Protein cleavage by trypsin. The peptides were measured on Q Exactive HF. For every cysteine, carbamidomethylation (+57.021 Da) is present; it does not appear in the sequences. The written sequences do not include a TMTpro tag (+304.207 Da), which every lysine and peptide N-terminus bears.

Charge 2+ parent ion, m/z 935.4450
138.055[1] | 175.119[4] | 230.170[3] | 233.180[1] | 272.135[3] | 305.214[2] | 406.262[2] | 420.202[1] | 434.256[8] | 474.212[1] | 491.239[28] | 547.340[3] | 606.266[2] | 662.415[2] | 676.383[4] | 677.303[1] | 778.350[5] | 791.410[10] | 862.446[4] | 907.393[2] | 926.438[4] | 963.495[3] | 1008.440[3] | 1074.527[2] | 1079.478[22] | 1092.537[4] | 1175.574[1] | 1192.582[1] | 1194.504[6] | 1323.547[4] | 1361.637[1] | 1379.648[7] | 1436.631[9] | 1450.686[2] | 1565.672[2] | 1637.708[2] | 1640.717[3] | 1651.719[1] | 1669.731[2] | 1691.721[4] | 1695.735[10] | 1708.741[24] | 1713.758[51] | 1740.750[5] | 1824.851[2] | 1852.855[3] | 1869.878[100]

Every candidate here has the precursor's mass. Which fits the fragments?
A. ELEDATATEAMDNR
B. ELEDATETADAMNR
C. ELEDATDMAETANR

B = ELEDATETADAMNR. Totals of matched b and y ions: 14 for A, 21 for B and 13 for C.

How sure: firm, 99%
Fragment matches: 175.12 y1, 420.20 y3, 491.24 y4, 606.27 y5, 677.30 y6, 778.35 y7, 907.39 y8, 1008.44 y9, 1079.48 y10, 1194.50 y11, 1323.55 y12, 1436.63 y13, 434.26 b1, 547.34 b2, 676.38 b3, 791.41 b4, 862.45 b5, 963.50 b6, 1092.54 b7, 1379.65 b10, 1450.69 b11, 272.14 y2-NH3, 474.21 y4-NH3, 1074.53 b7-H2O, 1175.57 b8-H2O, 1361.64 b10-H2O, 406.26 a1, 926.44 precursor-H2O++, 1869.88 precursor, 305.21 cleaved tag